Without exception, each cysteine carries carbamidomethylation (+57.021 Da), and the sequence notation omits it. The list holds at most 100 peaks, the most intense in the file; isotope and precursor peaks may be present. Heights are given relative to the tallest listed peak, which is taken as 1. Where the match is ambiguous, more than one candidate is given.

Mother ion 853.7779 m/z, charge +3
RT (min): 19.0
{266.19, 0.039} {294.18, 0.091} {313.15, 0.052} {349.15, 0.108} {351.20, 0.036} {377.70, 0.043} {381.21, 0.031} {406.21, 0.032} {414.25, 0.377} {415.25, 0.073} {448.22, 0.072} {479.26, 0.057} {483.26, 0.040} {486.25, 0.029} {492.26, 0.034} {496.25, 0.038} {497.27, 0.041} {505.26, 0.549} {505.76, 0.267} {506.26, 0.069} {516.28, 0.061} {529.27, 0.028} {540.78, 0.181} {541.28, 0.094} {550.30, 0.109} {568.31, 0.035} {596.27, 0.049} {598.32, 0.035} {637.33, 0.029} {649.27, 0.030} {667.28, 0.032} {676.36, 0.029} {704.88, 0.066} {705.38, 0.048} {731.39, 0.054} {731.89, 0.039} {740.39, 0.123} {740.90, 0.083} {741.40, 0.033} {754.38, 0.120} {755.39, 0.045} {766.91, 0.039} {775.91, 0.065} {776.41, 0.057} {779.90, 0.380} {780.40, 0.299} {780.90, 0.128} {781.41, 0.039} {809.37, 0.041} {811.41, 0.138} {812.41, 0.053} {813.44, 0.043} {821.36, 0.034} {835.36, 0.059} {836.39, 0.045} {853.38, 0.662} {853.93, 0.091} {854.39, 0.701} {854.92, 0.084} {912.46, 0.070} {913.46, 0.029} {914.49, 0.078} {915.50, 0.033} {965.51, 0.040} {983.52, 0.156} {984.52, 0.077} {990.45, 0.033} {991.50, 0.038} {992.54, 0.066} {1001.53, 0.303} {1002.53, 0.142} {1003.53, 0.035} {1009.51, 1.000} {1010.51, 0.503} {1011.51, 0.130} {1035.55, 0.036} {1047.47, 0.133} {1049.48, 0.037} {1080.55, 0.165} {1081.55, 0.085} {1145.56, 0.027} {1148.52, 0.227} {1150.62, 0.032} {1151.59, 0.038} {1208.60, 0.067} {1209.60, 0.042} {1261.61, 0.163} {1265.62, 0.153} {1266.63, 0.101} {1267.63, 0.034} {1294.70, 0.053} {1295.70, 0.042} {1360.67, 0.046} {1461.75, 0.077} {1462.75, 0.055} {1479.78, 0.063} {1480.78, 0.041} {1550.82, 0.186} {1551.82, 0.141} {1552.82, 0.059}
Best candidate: ASTAGKPSLTSPPVGGAAPTGPQDPAAR (high)
Calculated mass: 2558.3089 Da; Share of listed intensity explained: 72%; Bonds covered: 15 of 27; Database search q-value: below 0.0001; Species: Myxococcus xanthus; Residues whose order the peaks leave open: A1-K6, P7-T10, P22-Q23, P25-R28
Interpreted peaks:
414.25 → y(4)+
529.27 → y(5)+
754.38 → y(7)+
377.70 → y(7)++
811.41 → y(8)+
406.21 → y(8)++
912.46 → y(9)+
1009.51 → y(10)+
505.26 → y(10)++
1080.55 → y(11)+
540.78 → y(11)++
1151.59 → y(12)+
1208.60 → y(13)+
1265.62 → y(14)+
1461.75 → y(16)+
779.90 → y(17)++
516.28 → b(6)+
914.49 → b(10)+
1001.53 → b(11)+
598.32 → b(13)++
1294.70 → b(14)+
676.36 → b(15)++
704.88 → b(16)++
1479.78 → b(17)+
740.39 → b(17)++
1550.82 → b(18)+
775.91 → b(18)++
448.22 → y(9)-NH3++
991.50 → y(10)-H2O+
496.25 → y(10)-H2O++
313.15 → b(4)-H2O+
983.52 → b(11)-H2O+
492.26 → b(11)-H2O++
766.91 → b(18)-H2O++
294.18 → int(PPV)
351.20 → int(PPVG)
381.21 → int(SPPV)
479.26 → int(PPVGGA)
486.25 → int(PSLTS)
596.27 → int(PTGPQD)
415.25 → y(4)+ isotope
505.76 → y(10)++ isotope
506.26 → y(10)++ 2nd isotope
541.28 → y(11)++ isotope
705.38 → b(16)++ isotope
740.90 → b(17)++ isotope
741.40 → b(17)++ 2nd isotope
755.39 → y(7)+ isotope
776.41 → b(18)++ isotope
780.40 → y(17)++ isotope
780.90 → y(17)++ 2nd isotope
781.41 → y(17)++ 3rd isotope
812.41 → y(8)+ isotope
913.46 → y(9)+ isotope
915.50 → b(10)+ isotope
984.52 → b(11)-H2O+ isotope
1002.53 → b(11)+ isotope
1003.53 → b(11)+ 2nd isotope
1010.51 → y(10)+ isotope
1011.51 → y(10)+ 2nd isotope
1081.55 → y(11)+ isotope
1209.60 → y(13)+ isotope
1266.63 → y(14)+ isotope
1267.63 → y(14)+ 2nd isotope
1295.70 → b(14)+ isotope
1462.75 → y(16)+ isotope
1480.78 → b(17)+ isotope
1551.82 → b(18)+ isotope
1552.82 → b(18)+ 2nd isotope

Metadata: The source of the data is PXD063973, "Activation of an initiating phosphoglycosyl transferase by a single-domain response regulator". This sample is of Myxococcus xanthus DK 1622 origin. Recorded for this sample: strain: DK1622 background; material: cells. Enzymatic digestion was performed using trypsin. The instrument was Orbitrap Exploris 480, and the fragmentation method was HCD.